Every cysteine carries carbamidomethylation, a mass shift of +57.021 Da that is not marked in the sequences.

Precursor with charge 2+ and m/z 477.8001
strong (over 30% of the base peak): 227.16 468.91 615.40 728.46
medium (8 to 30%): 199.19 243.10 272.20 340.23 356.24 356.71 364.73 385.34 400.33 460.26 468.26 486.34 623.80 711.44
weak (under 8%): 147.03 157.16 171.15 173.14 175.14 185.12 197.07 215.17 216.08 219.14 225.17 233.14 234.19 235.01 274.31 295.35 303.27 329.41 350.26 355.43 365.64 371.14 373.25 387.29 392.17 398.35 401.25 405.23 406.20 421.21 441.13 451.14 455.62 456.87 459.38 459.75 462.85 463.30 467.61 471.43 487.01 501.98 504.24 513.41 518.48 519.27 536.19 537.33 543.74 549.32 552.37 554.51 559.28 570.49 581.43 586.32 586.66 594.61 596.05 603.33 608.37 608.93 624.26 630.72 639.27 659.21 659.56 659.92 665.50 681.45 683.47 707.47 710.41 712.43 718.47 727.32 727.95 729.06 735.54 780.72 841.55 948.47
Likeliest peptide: ILIETLPR
Confidence in the match: 99%
Not ruled out: nothing close
Mods: none
Monoisotopic mass: 953.5910 Da
Error: -5.6 ppm
Intensity explained: 57%
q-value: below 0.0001
Source protein: Vacuolar protein 8 (AB1Y20_016154, A0AB34JYS8)
Protein positions: 564-571
Organism: Prymnesium parvum
Neutral mass: 953.586 Da
Ion assignments: 175.14 y1 +R | 272.20 y2 +P | 385.34 y3 +L | 486.34 y4 +T | 615.40 y5 +E | 728.46 y6 +I | 364.73 y6++ | 841.55 y7 +L | 227.16 b2 +IL | 340.23 b3 +I | 570.49 b5 +ET | 683.47 b6 +L | 157.16 y1-H2O | 711.44 y6-NH3 | 552.37 b5-H2O | 665.50 b6-H2O | 199.19 a2 | 468.91 parent-H2O++

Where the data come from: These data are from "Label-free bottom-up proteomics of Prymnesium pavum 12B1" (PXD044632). The sample under study is from Prymnesium parvum. Conditions of this sample: strain: 12B1; material: lyophilized cell pellet; extract: tryptic peptides (urea/SDS lysate). Protease for the digest: trypsin. Peptides were fragmented with CID and the spectra were recorded on Orbitrap Fusion. Fragments were measured at unit resolution, so match them within 0.5 m/z.